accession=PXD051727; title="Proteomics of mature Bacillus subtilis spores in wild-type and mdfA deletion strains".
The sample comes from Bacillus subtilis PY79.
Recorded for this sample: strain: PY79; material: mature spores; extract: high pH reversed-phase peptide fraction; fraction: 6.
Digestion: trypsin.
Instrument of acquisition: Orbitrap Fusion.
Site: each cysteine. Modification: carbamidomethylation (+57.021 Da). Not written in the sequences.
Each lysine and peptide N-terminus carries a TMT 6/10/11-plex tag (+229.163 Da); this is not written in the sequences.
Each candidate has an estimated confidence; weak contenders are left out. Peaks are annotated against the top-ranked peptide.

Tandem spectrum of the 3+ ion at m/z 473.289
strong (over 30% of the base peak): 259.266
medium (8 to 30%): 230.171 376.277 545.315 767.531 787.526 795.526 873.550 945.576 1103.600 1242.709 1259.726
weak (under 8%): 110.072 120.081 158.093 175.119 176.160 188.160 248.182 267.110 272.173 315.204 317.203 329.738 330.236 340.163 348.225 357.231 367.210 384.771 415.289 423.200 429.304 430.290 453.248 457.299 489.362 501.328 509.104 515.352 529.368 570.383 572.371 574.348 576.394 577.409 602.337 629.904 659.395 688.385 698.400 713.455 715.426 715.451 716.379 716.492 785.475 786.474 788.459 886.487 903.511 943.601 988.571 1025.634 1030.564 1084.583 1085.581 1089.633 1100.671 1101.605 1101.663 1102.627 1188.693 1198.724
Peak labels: {"y(1)-NH3": 158.09, "y(1)": 175.12, "whole tag": 230.17, "b(1)": 317.20, "b(2)": 430.29, "y(2)-NH3": 515.35, "b(3)": 545.32, "y(3)-NH3": 572.37, "b(4)": 602.34, "a(5)": 688.39, "b(5)": 716.38, "y(6)": 873.55, "b(7)": 886.49, "y(7)": 988.57, "y(8)": 1101.66}
Putative peptide: SLDGNLGKR - 0.99
PTMs: only the fixed ones
Monoisotopic mass: 1416.8455 Da
Intensity explained: 22%
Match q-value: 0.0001
From protein: Protein Veg (veg, P37466)
Species: Bacillus subtilis
Stretches of unproven order: L6-G7